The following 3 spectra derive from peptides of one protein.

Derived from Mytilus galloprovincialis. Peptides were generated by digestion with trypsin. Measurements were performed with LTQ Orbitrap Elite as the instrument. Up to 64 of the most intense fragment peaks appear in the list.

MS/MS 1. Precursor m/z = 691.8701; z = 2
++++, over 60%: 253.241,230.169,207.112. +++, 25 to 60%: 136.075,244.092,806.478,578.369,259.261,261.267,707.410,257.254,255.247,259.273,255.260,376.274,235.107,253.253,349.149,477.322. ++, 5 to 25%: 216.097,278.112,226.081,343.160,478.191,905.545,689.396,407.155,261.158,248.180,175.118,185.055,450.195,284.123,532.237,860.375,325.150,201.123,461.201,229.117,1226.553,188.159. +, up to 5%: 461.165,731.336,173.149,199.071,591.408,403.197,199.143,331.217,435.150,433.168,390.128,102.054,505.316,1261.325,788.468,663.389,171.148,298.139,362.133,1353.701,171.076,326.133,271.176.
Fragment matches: y1 +K[TMT6plex] (376.274), y2 +T (477.322), y3 +T (578.369), y4 +E (707.410), y5 +V (806.478), y6 +V (905.545), b2 +AY (235.107), b3 +N (349.149), b4 +E (478.191), y4-18 (689.396), y5-18 (788.468), b4-17 (461.165), a2 (207.112), a4 (450.195), NEV-18 internal (325.150), NEV internal (343.160), YNE internal (407.155), Imm-E (102.054), Imm-Y (136.075), whole tag (230.169)
Call: AYNEVVETTK[TMT6plex] (0.99)

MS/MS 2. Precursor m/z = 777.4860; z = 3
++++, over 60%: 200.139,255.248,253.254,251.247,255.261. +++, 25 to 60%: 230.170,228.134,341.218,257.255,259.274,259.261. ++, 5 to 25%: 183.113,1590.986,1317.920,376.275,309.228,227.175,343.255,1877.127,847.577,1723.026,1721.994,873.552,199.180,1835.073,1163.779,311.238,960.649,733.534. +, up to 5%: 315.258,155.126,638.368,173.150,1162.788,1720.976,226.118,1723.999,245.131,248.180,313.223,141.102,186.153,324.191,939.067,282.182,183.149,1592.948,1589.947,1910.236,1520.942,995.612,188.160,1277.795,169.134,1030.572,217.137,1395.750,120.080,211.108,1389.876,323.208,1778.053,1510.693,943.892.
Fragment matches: y1 +K[TMT6plex] (376.275), y2 +K[TMT6plex] (733.534), y3 +N (847.577), y4 +L (960.649), y5 +K[TMT6plex] (1317.920), y9^2 (873.552), y10 +M (1877.127), y10^2 (939.067), y11^2 +L (995.612), b2 +NL (228.134), b3 +L (341.218), b2-17 (211.108), b3-18 (323.208), b3-17 (324.191), b6-18 (638.368), a2 (200.139), a3 (313.223), whole tag (230.170)
Call: NLLLMAEIDK[TMT6plex]LNK[TMT6plex]K[TMT6plex] (0.99)

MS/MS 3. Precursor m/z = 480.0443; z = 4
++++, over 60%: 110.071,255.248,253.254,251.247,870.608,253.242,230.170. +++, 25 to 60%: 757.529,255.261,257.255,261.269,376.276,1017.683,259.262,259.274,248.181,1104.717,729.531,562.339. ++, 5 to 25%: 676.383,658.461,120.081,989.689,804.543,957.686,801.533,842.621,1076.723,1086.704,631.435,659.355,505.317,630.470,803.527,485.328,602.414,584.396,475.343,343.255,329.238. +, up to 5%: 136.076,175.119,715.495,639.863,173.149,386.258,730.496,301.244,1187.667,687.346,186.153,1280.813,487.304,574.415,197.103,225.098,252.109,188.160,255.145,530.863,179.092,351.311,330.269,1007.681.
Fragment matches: y1 +K[TMT6plex] (376.276), y2 +Q[Deamidated] (505.317), y3 +G (562.339), y4 +N (676.383), b2 +[TMT6plex]-K[TMT6plex]A (658.461), b3 +V (757.529), b4 +L (870.608), b5 +F (1017.683), b6 +S (1104.717), y2-18 (487.304), y4-17 (659.355), b6-18 (1086.704), a2 (630.470), a3 (729.531), a4 (842.621), a5 (989.689), a6 (1076.723), Imm-H (110.071), Imm-F (120.081), whole tag (230.170)
Call: [TMT6plex]-K[TMT6plex]AVLFSHNGQ[Deamidated]K[TMT6plex] (0.98)

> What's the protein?
VWFD domain-containing protein (MGAL_10B075027, A0A8B6DL53).